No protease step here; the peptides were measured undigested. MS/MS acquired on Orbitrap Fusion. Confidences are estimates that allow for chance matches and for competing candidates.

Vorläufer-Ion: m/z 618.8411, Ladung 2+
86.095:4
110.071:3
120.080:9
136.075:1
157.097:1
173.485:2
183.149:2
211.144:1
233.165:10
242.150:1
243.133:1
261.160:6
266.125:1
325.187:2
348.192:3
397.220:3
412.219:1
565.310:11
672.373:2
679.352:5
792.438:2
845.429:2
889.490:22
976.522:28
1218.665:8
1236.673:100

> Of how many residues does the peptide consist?
Its length is 11 residues.

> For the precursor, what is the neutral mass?
Neutral mass = 2 × (m/z − 1.00728) = 1235.668 Da.

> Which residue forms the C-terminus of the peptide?
Leucine or isoleucine, written L/I.

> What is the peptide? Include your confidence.
  FLSPLNPAHQL (confidence 99%)

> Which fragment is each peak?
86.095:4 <Imm-L/I>
110.071:3 <Imm-H>
120.080:9 <Imm-F>
136.075:1 <unassigned>
157.097:1 <unassigned>
173.485:2 <unassigned>
183.149:2 <internal PL-CO>
211.144:1 <internal PL>
233.165:10 <a2>
242.150:1 <y2-H2O>
243.133:1 <y2-NH3>
261.160:6 <b2>
266.125:1 <internal HQ>
325.187:2 <internal PLN>
348.192:3 <b3>
397.220:3 <y3>
412.219:1 <internal SPLN>
565.310:11 <y5>
672.373:2 <b6>
679.352:5 <y6>
792.438:2 <y7>
845.429:2 <unassigned>
889.490:22 <y8>
976.522:28 <y9>
1218.665:8 <unassigned>
1236.673:100 <p>

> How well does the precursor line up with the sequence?
The theoretical value, m/z 618.8404, yields a relative error of +1.1 ppm.